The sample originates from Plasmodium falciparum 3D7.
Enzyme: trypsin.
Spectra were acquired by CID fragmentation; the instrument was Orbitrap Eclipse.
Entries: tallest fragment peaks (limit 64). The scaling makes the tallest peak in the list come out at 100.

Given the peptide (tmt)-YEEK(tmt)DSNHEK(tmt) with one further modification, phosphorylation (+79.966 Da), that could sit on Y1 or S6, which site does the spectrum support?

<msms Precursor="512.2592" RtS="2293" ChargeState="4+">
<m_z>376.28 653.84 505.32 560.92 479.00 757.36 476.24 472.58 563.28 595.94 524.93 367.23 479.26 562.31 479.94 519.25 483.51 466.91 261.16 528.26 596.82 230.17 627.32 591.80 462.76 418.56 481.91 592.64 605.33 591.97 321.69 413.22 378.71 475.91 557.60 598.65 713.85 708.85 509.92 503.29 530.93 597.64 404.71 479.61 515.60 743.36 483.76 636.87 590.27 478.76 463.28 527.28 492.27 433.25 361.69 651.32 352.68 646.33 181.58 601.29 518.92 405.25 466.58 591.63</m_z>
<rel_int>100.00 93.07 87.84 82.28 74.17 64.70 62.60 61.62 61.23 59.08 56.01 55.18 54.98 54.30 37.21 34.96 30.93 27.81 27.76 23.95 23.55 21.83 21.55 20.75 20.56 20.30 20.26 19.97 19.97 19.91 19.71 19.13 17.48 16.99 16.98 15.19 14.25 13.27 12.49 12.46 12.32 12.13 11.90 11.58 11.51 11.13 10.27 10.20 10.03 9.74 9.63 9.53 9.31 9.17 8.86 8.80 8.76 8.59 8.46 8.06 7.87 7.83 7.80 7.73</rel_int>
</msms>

Fits S6, not Y1: b5++ at 562.31 and b3 at 651.32. Answer: S6 ((tmt)-YEEK(tmt)DS(ph)NHEK(tmt)).

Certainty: 0.99
Peak assignments: 376.28 y1, 505.32 y2, 321.69 y3++, 378.71 y4++, 651.32 b3, 562.31 b5++, 413.22 y5-H3PO4++, 596.82 b6-H3PO4++, 653.84 b7-H3PO4++, 230.17 intact tag